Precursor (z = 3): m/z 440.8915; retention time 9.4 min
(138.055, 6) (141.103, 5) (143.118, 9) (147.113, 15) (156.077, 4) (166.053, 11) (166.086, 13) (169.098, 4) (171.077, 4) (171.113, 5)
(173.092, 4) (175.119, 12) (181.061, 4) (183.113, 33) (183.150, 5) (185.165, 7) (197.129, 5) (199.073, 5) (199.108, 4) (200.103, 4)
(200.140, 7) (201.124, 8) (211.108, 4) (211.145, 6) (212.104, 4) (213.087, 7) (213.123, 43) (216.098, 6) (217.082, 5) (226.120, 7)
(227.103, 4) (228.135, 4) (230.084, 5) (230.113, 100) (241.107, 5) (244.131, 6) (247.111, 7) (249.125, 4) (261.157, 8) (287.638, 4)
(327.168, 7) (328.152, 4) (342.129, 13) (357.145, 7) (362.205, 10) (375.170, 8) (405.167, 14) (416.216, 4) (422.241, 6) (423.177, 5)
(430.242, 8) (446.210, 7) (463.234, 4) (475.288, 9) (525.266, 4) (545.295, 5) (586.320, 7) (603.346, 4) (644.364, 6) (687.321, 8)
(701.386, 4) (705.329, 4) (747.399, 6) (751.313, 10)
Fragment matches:
y1: 147.113
y3-NH3 2+: 173.092
b2-CH4SO: 183.113
y2-NH3: 244.131
b2: 247.111
y2: 261.157
y3: 362.205
b3: 375.170
b4: 446.210
y4: 475.288
y5-NH3: 586.320
y5: 603.346
y7: 747.399
Potential peptides:
- VM(ox)QAQGSQLTNK (99%)
PTMs: oxidation on M2
Chemical formula: C53H93N17O20S
Theoretical neutral mass: 1319.6503 Da
Share of listed intensity explained: 22%
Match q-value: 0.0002
Order taken from the database: V1-M2, G6-S7

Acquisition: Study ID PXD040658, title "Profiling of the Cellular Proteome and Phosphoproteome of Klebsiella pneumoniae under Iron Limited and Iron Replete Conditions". organism=Escherichia coli. Conditions of this sample: strain: ATCC 700721; material: cells; treatment: iron replete (10 µM FeSO4); medium: M9 minimal medium; extract: phosphopeptide enrichment (TiO2). Protein digestion was performed with trypsin. MS instrument: Orbitrap Exploris 240 | fragmentation: HCD.